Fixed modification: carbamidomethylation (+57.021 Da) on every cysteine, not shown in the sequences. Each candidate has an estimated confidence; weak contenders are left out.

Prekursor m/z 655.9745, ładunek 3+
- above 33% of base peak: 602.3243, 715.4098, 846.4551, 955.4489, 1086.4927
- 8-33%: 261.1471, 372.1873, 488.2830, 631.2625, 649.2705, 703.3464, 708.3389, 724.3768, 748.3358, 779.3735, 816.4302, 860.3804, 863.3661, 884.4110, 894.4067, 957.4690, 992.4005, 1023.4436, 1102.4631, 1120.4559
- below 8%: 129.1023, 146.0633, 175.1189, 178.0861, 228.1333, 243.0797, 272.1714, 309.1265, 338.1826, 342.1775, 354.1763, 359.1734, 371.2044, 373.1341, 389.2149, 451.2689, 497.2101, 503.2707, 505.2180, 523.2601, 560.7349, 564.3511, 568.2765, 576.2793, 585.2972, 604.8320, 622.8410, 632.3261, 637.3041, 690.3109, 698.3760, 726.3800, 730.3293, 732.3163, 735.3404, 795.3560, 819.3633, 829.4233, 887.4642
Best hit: (+26.02)-M(+15.99)SMKEVDEQMLNVQNK, more likely than not; or (+26.02)-MSM(+15.99)KEVDEQMLNVQNK, less likely
Precursor neutral mass: 1964.902 Da
Assigned peaks (first sequence):
129.10: y1-H2O
146.06: a1
228.13: int(LN)
243.08: b2-H2O
342.18: int(NVQ)
359.17: int(MLN)
371.20: y3-H2O
372.19: y3-NH3
373.13: int(DEQ)
389.21: y3
488.28: y4
560.73: b9++
585.30: y5-NH3
602.32: y5
631.26: b5-H2O
649.27: b5
698.38: y6-NH3
715.41: y6
730.33: b6-H2O
748.34: b6
779.37: y13-NH3++
829.42: y7-NH3
846.46: y7
863.37: b7
957.47: y8-NH3
992.40: b8
1102.46: b9-H2O
1120.46: b9

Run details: Species sampled: Bos taurus. Recorded for this sample: material: purified brain tubulin; treatment: none (purified tubulin). The digesting enzyme was trypsin. Analysis was carried out on Q Exactive HF.